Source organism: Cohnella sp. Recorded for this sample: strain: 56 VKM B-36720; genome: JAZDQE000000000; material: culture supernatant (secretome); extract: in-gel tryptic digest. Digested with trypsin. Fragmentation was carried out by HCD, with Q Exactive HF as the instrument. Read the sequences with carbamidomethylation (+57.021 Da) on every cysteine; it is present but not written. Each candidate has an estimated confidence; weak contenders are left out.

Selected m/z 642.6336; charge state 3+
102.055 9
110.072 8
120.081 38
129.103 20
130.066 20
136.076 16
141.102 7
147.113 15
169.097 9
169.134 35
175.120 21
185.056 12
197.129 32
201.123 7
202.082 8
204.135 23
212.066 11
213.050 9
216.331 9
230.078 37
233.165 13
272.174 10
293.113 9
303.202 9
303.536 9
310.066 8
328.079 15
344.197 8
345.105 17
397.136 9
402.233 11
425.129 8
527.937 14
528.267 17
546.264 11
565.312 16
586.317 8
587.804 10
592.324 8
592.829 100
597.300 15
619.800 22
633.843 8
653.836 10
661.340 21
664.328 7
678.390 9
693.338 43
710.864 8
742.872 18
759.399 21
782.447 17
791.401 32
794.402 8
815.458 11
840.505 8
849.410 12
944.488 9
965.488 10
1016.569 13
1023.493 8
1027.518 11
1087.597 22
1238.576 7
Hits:
1) DNDPVFFM[+15.9949]EHLNLYR: confident, 99%
Formula: C87H124N22O26S; Calculated mass: 1924.8778 Da; Explained intensity: 46%; Backbone bonds with an ion: 11 of 14; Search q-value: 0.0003; Measured neutral mass: 1924.879 Da
Ions assigned: 693.34 is y10++, 120.08 is imm(F), 230.08 is b2, 791.40 is y12++, 619.80 is y9++, 759.40 is y12-CH4SO++, 661.34 is y10-CH4SO++, 175.12 is y1, 742.87 is y11++, 345.11 is b3, 528.27 is y12+++ M+1, 136.08 is imm(Y), 565.31 is y4, 328.08 is b3-NH3, 527.94 is y12+++, 815.46 is y6, 546.26 is y8++, 212.07 is b2-H2O, 587.80 is y9-CH4SO++, 944.49 is y7, 678.39 is y5, 102.06 is imm(E), 213.05 is b2-NH3, 110.07 is imm(H), 344.20 is int PVF, 425.13 is b4-NH3, 202.08 is a2, 1238.58 is y9